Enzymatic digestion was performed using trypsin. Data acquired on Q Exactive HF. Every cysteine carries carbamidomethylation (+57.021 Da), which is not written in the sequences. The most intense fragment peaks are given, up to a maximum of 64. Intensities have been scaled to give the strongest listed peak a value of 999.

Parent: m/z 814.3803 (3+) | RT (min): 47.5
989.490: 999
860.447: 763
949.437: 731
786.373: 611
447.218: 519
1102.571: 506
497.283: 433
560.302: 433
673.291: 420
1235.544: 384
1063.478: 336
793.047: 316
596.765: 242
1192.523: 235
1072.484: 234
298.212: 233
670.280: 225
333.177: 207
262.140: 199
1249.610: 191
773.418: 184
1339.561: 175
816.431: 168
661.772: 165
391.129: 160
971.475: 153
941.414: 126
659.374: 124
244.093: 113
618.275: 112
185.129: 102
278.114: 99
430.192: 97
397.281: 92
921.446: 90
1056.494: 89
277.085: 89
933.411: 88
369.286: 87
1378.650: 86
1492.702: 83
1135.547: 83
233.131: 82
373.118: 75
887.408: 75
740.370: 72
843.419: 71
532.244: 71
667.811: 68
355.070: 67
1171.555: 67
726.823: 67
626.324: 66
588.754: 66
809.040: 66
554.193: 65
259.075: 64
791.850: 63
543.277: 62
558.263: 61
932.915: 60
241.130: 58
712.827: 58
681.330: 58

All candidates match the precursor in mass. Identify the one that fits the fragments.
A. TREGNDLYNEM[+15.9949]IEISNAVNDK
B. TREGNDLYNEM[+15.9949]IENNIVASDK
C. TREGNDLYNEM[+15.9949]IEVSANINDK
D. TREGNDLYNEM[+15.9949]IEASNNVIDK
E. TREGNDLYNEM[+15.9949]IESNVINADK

The answer is E, TREGNDLYNEM[+15.9949]IESNVINADK. Series b and y, matched ions: 18 for A, 18 for B, 18 for C, 18 for D and 24 for E.

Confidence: confident
Peak annotations:
241.130	b_2-17
244.093	NE internal
259.075	EM[+15.9949]-18 internal
262.140	y_2
277.085	EM[+15.9949] internal
278.114	YN internal
333.177	y_3
373.118	NEM[+15.9949]-18 internal
391.129	NEM[+15.9949] internal
430.192	y_4-17
447.218	y_4
532.244	b_9^2
543.277	y_5-17
554.193	YNEM[+15.9949] internal
558.263	b_5
560.302	y_5
596.765	b_10^2
659.374	y_6
661.772	b_11-17^2
670.280	b_11^2
673.291	b_6
726.823	b_12^2
773.418	y_7
786.373	b_7
793.047	prec-64^3
843.419	y_8-17
860.447	y_8
921.446	a_8
941.414	b_16^2
949.437	b_8
971.475	y_9-18
989.490	y_9
1063.478	b_9
1102.571	y_10
1192.523	b_10
1249.610	y_11
1339.561	b_11
1378.650	y_12
1492.702	y_13